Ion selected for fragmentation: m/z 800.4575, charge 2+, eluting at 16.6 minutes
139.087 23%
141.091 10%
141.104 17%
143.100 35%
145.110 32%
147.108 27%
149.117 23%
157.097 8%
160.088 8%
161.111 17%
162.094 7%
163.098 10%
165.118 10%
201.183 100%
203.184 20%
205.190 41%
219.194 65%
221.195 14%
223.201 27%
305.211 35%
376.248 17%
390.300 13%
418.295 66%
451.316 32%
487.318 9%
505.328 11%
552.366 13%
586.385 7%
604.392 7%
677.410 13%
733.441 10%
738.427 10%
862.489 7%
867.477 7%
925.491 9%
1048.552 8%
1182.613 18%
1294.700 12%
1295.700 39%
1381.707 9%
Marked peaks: 451.316 y1 +K(itraq8); 552.366 y2 +T; 738.427 y4 +GE; 867.477 y5 +E; 1182.613 y8 +SVE; 418.295 b1 +(itraq8)-I; 505.328 b2 +S; 604.392 b3 +V; 733.441 b4 +E; 862.489 b5 +E; 1048.552 b7 +GE; 487.318 b2-H2O; 586.385 b3-H2O; 390.300 a1; 305.211 tag ion
Assignment: (itraq8)-ISVEEGETK(itraq8)
Confidence in the match: 0.99
Competing matches: none
Modified residues: an iTRAQ 8-plex tag on the N-terminus and an iTRAQ 8-plex tag on K9 | Formula: C55[13C]14H118N16[15N]2O24 | Theoretical neutral mass: 1598.8977 Da | Precursor mass error: +1.7 ppm | Explained intensity: 30% | Bond coverage: 7 of 8 | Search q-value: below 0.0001 | Protein: rRNA 2'-O-methyltransferase fibrillarin (A0A3Q1GFC4) | Organism: Acanthochromis polyacanthus | Neutral mass: 1598.900 Da | Residues whose order the peaks leave open: G6-E7

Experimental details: The biological source of the sample is Acanthochromis polyacanthus. Peptides were generated by digestion with trypsin. The spectra were recorded on Q Exactive HF.